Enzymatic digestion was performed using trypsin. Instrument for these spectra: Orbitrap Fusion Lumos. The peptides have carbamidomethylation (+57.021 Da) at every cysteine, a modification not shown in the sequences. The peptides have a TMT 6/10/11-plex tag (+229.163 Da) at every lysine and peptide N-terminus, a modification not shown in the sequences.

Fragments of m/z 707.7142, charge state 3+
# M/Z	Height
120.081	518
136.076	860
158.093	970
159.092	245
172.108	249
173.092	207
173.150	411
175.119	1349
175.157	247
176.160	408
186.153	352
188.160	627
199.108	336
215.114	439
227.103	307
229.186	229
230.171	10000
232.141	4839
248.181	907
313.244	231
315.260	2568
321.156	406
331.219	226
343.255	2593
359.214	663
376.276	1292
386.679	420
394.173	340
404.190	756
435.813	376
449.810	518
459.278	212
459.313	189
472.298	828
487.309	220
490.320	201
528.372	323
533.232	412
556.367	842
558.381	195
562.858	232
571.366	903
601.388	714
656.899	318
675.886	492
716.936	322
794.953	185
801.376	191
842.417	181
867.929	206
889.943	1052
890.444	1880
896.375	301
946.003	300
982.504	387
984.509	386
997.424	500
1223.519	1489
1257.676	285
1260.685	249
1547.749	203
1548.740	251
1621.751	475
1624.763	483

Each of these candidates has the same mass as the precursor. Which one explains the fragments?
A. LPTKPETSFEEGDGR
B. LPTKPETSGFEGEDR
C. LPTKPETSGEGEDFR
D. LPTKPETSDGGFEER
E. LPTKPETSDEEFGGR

A

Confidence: 0.99
Marked peaks: 120.081: Imm-F, 158.093: y1-NH3, 175.119: y1, 215.114: y2-NH3, 230.171: tag ion, 232.141: y2, 315.260: a1, 343.255: b1, 404.190: y4, 449.810: b4++, 533.232: y5, 556.367: PTK internal, 562.858: b6++, 656.899: b8++, 794.953: b10++, 889.943: y14++, 890.444: y14++ 13C, 896.375: y8, 997.424: y9, 1223.519: y11